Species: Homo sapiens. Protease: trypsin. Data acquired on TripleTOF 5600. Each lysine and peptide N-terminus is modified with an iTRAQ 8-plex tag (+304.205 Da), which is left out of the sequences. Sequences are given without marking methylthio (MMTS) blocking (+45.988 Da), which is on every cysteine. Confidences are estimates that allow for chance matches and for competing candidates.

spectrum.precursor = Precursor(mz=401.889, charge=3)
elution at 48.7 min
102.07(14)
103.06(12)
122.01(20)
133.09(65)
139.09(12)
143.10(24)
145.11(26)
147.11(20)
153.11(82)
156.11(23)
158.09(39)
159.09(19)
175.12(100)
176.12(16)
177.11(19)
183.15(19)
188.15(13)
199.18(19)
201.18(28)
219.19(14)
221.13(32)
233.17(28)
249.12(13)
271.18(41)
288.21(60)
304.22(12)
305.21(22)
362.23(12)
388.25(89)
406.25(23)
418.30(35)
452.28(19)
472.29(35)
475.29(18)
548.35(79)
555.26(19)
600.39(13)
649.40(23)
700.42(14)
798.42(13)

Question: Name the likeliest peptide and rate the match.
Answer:
1. TCTFILR - very strong, 99%

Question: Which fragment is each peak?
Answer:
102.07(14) [unassigned]
103.06(12) [unassigned]
122.01(20) [unassigned]
133.09(65) [unassigned]
139.09(12) [unassigned]
143.10(24) [unassigned]
145.11(26) [unassigned]
147.11(20) [unassigned]
153.11(82) [unassigned]
156.11(23) [unassigned]
158.09(39) [y1-NH3]
159.09(19) [unassigned]
175.12(100) [y1]
176.12(16) [unassigned]
177.11(19) [unassigned]
183.15(19) [unassigned]
188.15(13) [unassigned]
199.18(19) [unassigned]
201.18(28) [unassigned]
219.19(14) [unassigned]
221.13(32) [unassigned]
233.17(28) [unassigned]
249.12(13) [unassigned]
271.18(41) [y2-NH3]
288.21(60) [y2]
304.22(12) [unassigned]
305.21(22) [tag ion]
362.23(12) [unassigned]
388.25(89) [unassigned]
406.25(23) [b1]
418.30(35) [unassigned]
452.28(19) [unassigned]
472.29(35) [unassigned]
475.29(18) [int. TFIL]
548.35(79) [y4]
555.26(19) [b2]
600.39(13) [unassigned]
649.40(23) [y5]
700.42(14) [unassigned]
798.42(13) [unassigned]

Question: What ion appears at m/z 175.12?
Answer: m/z 175.12 corresponds to y1, i.e. the last residue (R), charge 1+.

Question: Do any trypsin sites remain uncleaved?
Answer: None were missed.